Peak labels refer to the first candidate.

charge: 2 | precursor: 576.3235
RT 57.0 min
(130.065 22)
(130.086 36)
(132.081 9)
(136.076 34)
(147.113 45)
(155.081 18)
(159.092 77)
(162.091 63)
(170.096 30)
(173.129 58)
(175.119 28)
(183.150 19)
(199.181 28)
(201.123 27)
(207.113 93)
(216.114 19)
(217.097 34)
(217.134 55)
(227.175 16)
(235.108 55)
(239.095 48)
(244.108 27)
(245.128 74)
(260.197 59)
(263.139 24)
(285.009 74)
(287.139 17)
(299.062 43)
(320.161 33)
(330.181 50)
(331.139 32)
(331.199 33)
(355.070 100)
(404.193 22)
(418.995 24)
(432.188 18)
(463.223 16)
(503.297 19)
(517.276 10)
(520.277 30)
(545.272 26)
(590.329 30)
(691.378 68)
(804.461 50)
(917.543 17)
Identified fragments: 147.113: y1 +K, 260.197: y2 +L, 503.297: y4 +GW, 590.329: y5 +S, 691.378: y6 +T, 804.461: y7 +L, 917.543: y8 +I, 235.108: b2 +FS, 130.086: y1-NH3, 217.097: b2-H2O, 330.181: b3-H2O, 207.113: a2, 331.139: internal SGW, 432.188: internal TSGW, 159.092: imm(W)
Peptide: FSILTSGWLK - 90%
Modified residues: none | Theoretical neutral mass: 1150.6386 Da | Precursor error: -5.4 ppm | Explained intensity: 40% | Source protein: Matrix remodeling associated 5 (MXRA5, F6PJV0) | Protein positions: 555-564 | Measured neutral mass: 1150.632 Da

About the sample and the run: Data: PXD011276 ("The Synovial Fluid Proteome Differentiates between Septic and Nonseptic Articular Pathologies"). The origin of the sample is Equus caballus. The study profiles the equine synovial fluid proteome to find protein markers that separate septic from non-septic joint disease, and osteoarthritis from osteochondrosis. Synovial fluid from clinically diagnosed horses and from healthy abattoir joints was compared by label-free quantitative proteomics. The runs here cover the healthy, osteoarthritis and osteochondrosis groups. Recorded for this sample: material: synovial fluid; health: osteoarthritis; extract: ProteoMiner low-abundance protein enrichment, on-bead tryptic digest. Proteins were proteolysed with trypsin. Which instrument? Q Exactive.